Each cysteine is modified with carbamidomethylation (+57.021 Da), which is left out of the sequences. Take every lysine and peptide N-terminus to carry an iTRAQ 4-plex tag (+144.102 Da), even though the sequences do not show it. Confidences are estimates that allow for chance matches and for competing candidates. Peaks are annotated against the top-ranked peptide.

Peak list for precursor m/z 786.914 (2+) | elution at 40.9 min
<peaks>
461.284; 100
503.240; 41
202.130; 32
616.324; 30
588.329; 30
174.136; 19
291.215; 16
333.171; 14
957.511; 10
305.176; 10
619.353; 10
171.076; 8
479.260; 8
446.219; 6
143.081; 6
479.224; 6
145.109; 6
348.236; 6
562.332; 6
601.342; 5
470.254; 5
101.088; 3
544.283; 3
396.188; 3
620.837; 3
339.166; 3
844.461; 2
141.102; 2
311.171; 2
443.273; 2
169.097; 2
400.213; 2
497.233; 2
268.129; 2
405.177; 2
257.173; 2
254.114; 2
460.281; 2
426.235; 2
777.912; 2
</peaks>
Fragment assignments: 141.102 -> int. PA-28, 143.081 -> int. P(+15.99)G-28, 145.109 -> whole tag, 169.097 -> int. PA, 171.076 -> int. P(+15.99)G, 174.136 -> a1, 202.130 -> b1, 268.129 -> int. P(+15.99)GP, 291.215 -> y1, 305.176 -> a2, 333.171 -> b2, 339.166 -> int. P(+15.99)GPA, 348.236 -> y2, 396.188 -> int. P(+15.99)GPAG, 443.273 -> y3-18, 446.219 -> b3, 461.284 -> y3, 470.254 -> y9-18^2+, 479.260 -> y9^2+, 497.233 -> int. P(+15.99)GPAGT, 503.240 -> b4, 562.332 -> y4, 588.329 -> a5, 601.342 -> y5-18, 616.324 -> b5, 619.353 -> y5, 620.837 -> y12^2+, 777.912 -> precursor-18^2+, 844.461 -> y8, 957.511 -> y9
First choice: GMP(+15.99)GLP(+15.99)GPAGTP(+15.99)GK
Conf.: probable, 90%
Other possibilities: none close
Calculated monoisotopic mass: 1571.8221 Da; Intensity explained: 94%; Bonds covered: 11 of 13; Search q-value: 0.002; From protein: Collagen alpha-2(V) chain (COL5A2, P05997); Protein positions: 1005-1018; Species: Homo sapiens; Neutral mass: 1571.813 Da; Residues the ladder does not order: G7-A9

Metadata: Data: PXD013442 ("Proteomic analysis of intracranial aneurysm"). Taxonomy: Homo sapiens. Experimental condition: material: brain vessel tissue; groups in itraq mix: control and three intracranial aneurysm subgroups (pooled). Proteins were proteolysed with trypsin. The spectra come from LTQ Orbitrap, and fragmentation was by HCD.